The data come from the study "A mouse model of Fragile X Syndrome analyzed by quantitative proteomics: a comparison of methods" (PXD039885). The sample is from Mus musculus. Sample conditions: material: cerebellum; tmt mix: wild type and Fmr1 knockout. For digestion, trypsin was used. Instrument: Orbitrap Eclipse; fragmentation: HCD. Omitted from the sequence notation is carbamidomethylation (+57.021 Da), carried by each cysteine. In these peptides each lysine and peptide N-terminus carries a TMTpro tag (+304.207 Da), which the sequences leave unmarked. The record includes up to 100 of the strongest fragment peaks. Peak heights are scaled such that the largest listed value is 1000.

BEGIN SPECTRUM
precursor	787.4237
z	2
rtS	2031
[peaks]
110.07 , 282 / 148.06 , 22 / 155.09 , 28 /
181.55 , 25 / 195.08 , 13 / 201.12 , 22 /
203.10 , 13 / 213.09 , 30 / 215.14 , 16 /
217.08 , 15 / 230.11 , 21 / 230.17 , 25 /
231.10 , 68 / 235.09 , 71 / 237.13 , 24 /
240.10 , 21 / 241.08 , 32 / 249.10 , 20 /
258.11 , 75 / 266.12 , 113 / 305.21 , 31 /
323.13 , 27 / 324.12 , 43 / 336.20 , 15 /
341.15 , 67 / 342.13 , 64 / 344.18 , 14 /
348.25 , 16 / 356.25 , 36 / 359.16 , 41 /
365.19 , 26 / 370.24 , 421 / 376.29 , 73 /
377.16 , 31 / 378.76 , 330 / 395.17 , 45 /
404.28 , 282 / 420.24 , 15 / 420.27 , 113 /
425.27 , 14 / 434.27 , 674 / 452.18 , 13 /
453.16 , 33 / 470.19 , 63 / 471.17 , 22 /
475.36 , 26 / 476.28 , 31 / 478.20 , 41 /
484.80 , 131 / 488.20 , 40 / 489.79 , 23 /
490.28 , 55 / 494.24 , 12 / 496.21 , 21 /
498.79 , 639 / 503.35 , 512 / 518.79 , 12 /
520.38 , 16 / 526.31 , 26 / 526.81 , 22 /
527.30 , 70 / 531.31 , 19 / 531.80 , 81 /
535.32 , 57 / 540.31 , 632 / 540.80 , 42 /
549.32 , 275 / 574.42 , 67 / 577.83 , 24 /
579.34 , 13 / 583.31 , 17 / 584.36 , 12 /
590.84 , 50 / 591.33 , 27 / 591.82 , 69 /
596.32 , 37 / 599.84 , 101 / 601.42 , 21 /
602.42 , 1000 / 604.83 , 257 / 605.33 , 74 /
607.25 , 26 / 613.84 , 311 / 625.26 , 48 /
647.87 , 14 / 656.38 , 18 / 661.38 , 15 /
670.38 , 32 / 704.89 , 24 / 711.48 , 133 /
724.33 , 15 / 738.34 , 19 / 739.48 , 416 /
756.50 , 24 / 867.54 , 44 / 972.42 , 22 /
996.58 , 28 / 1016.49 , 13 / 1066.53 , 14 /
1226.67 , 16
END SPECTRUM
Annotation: 148.06 [y1+ +E]; 235.09 [y2+ +S]; 972.42 [y8+]; 404.28 [b1+ +V]; 503.35 [b2+ +V]; 602.42 [b3+ +V]; 739.48 [b4+ +H]; 867.54 [b5+ +Q]; 434.27 [b5++]; 996.58 [b6+ +E]; 498.79 [b6++]; 549.32 [b7++ +T]; 1226.67 [b8+ +E]; 613.84 [b8++]; 670.38 [b9++ +I]; 217.08 [y2-H2O+]; 478.20 [y8-NH3++]; 425.27 [b5-H2O++]; 489.79 [b6-H2O++]; 490.28 [b6-NH3++]; 540.31 [b7-H2O++]; 540.80 [b7-NH3++]; 604.83 [b8-H2O++]; 605.33 [b8-NH3++]; 661.38 [b9-H2O++]; 704.89 [b10-H2O++]; 376.29 [a1+]; 475.36 [a2+]; 574.42 [a3+]; 711.48 [a4+]; 201.12 [internal-IS]; 203.10 [internal-ET-CO]; 213.09 [internal-ET-H2O]; 230.11 [internal-QE-CO]; 231.10 [internal-ET]; 237.13 [internal-VH]; 240.10 [internal-QE-H2O]; 258.11 [internal-QE]; 266.12 [internal-HQ]; 336.20 [internal-VVH]; 341.15 [internal-QET-H2O]; 344.18 [internal-TEI]; 359.16 [internal-QET]; 365.19 [internal-VHQ]; 377.16 [internal-HQE-H2O]; 395.17 [internal-HQE]; 488.20 [internal-QETE]; 494.24 [internal-VHQE]; 496.21 [internal-HQET]; 110.07 [imm. H]; 305.21 [whole tag]
Proposed peptide: VVVHQETEISE
Estimated probability: 0.99
Modified residues: only the fixed ones
Intensity explained: 74%
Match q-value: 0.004
Order not fixed by the main ion series: none